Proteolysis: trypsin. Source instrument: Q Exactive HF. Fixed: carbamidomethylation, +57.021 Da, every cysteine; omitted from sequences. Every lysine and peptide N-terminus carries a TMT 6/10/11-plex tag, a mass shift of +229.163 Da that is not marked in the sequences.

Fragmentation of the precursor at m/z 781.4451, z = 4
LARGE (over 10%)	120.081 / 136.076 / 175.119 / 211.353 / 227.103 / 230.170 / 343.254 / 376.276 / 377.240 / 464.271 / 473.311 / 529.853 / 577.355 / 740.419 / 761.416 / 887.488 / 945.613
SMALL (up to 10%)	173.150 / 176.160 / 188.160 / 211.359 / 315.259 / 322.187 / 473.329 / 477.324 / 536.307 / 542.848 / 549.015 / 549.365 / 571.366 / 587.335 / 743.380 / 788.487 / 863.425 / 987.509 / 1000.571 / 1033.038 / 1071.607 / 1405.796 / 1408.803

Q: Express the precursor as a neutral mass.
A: 3121.751 Da, from (m/z − 1.00728) × 4.

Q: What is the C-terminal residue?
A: K, lysine.

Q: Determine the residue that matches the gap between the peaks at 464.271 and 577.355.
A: The gap comes to 113.084. The residue that fits is leucine or isoleucine (L/I), residue mass 113.084.

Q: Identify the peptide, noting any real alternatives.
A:
  FSLYFLAYEDKNDIPKDK: high, 99%

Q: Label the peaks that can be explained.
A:
120.081	F immonium
136.076	Y immonium
230.170	cleaved tag
376.276	y1
377.240	b1
464.271	b2
473.311	y4++
529.853	y5++
549.015	y8+++
549.365	a3
577.355	b3
587.335	internal-DKN
740.419	b4
887.488	b5
945.613	y4
1000.571	b6
1033.038	b13++
1071.607	b7

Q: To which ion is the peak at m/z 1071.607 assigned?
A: The ion at m/z 1071.607 is b7, corresponding to the first 7 residues (FSLYFLA), charge 1+.

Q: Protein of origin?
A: Lactoylglutathione lyase (Glo1, Q9CPU0), residues 68 to 85.